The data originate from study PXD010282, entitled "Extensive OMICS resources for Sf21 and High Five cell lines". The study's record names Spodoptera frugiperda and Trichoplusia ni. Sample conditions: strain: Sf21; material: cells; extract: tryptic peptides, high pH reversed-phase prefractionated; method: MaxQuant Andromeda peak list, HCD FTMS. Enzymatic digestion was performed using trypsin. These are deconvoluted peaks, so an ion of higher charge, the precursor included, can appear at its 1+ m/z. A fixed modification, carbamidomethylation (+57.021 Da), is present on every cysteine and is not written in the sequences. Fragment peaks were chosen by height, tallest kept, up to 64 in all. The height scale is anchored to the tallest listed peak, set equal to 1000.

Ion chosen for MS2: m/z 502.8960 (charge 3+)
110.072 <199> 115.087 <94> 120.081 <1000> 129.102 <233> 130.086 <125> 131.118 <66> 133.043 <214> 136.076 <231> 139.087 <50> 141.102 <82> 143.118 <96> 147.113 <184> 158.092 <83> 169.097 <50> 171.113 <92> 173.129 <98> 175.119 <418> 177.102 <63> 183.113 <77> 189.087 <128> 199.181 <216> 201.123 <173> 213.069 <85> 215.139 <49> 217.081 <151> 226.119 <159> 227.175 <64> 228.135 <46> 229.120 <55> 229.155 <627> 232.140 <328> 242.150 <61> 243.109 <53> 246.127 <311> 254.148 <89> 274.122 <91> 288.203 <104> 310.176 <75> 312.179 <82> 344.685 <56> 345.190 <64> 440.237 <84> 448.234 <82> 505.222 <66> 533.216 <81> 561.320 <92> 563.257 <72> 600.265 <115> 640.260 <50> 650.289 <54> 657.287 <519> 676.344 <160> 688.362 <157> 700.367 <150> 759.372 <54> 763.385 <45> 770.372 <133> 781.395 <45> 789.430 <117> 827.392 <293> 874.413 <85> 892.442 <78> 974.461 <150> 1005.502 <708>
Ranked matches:
1) CPAGFFGLGCQHR (firm, 99%)
Elemental formula: C65H95N21O17S2; Precursor error: +0.4 ppm; Backbone bonds with an ion: 8 of 12; Residues the ladder does not order: C1-F5
Fragment ions:
110.07	H immonium
120.08	F immonium
133.04	a1
158.09	y1-NH3
175.12	y1
226.12	PAG internal
228.14	GLG internal
312.18	y2
440.24	y3
505.22	a5
533.22	b5
600.27	y4
640.26	y5-NH3
657.29	y5
770.37	y6
827.39	y7
974.46	y8